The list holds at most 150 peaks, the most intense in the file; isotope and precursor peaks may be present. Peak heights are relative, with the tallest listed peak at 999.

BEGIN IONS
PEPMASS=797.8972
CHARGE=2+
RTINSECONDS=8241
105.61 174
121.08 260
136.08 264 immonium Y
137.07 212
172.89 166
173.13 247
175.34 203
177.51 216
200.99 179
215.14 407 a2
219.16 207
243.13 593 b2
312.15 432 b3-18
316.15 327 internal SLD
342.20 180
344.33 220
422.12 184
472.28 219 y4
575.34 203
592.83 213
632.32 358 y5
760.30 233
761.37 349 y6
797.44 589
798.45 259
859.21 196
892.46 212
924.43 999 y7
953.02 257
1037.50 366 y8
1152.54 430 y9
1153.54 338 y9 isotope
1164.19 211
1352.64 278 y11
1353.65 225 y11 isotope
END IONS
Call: LESLDLYEC[Carbamidomethyl]PVTR
Conf.: secure, 99%
Modifications: carbamidomethylation on C9; Molecular formula: C69H111N17O24S; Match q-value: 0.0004; Precursor neutral mass: 1593.780 Da; Residues the ladder does not order: L1-E2, S3-L4, P10-R13

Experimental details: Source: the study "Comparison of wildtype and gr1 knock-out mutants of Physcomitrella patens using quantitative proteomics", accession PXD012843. Sample source (organism): Physcomitrium patens. The study asks how loss of the plastid/mitochondrial glutathione reductase GR1 affects the moss proteome and redox balance. Wild-type background (redox sensor line) and gr1 knockout protonema were metabolically labelled with 15N and mixed, under low light or after 1 h of high light, with one label swap per light condition. Recorded for this sample: material: protonema; treatment: low light; mixed genotypes: wild type background (plastid roGFP2 sensor line) and gr1 knockout. The protease here was trypsin. Instrument: Q Exactive; fragmentation: HCD.